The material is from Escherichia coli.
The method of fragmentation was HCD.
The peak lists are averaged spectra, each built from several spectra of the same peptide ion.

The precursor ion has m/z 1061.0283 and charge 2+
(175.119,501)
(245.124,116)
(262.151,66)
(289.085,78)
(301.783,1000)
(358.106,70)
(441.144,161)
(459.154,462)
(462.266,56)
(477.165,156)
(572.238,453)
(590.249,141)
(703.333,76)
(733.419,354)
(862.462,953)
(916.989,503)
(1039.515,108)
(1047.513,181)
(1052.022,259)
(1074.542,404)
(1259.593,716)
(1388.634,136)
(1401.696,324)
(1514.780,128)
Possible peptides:
- (ac)-MDSTLISTRPDEGTLSLSR: confident
PTMs: acetylation on the N-terminus; Theoretical neutral mass: 2120.0419 Da; Bonds covered: 10 of 18; Protein's organism: Escherichia coli; Stretches of unproven order: M1-D2, S3-T4, S7-R9, P10-D11, G13-L15, S16-L17
Labelled peaks:
m/z 175.119: y1
m/z 245.124: y2-NH3
m/z 262.151: y2
m/z 289.085: b2
m/z 358.106: b3-H2O
m/z 459.154: b4-H2O
m/z 462.266: y4
m/z 477.165: b4
m/z 572.238: b5-H2O
m/z 590.249: b5
m/z 703.333: b6
m/z 733.419: y7
m/z 862.462: y8
m/z 916.989: y17++
m/z 1047.513: b9
m/z 1052.022: parent-H2O++
m/z 1074.542: y10
m/z 1259.593: b11
m/z 1388.634: b12
m/z 1401.696: y13-NH3
m/z 1514.780: y14-NH3